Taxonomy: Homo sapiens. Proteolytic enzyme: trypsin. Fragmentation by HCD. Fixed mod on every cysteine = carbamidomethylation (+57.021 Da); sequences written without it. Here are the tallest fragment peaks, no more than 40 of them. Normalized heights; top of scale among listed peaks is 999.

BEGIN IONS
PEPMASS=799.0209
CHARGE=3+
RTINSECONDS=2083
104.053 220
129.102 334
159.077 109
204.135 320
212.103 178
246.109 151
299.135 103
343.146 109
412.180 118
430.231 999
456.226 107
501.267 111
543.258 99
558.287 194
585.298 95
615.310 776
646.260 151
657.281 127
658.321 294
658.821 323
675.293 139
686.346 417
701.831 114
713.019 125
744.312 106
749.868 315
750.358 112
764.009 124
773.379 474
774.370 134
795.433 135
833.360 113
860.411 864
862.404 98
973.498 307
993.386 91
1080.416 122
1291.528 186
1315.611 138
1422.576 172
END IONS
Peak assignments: y4 at 430.231; y10 at 860.411; y7 at 615.310; y9 at 773.379; y8 at 686.346; y1-H2O at 129.102; y15++ isotope at 658.821; y2 at 204.135; y11 at 973.498; y15++ at 658.321; M immonium at 104.053; y6 at 558.287; b15 at 1291.528; internal PGG at 212.103; b16 at 1422.576; b3 at 246.109; b8 at 675.293; b8-H2O at 657.281; b12 at 1080.416; b5-H2O at 412.180; y16++ at 701.831; b10 at 833.360; y5 at 501.267; b2 at 159.077; internal PGGM at 343.146; internal PGGML at 456.226; b9-H2O at 744.312; internal SPGG at 299.135; internal PGGMLS at 543.258; b11 at 993.386
Rank 1: TGSPSSSASACSPGGMLSSAGGAPEGK 99%
Mods: only the fixed ones
Monoisotopic mass: 2394.0428 Da
Backbone bonds with an ion: 16 of 26
Protein's organism: Homo sapiens
Measured neutral mass: 2394.041 Da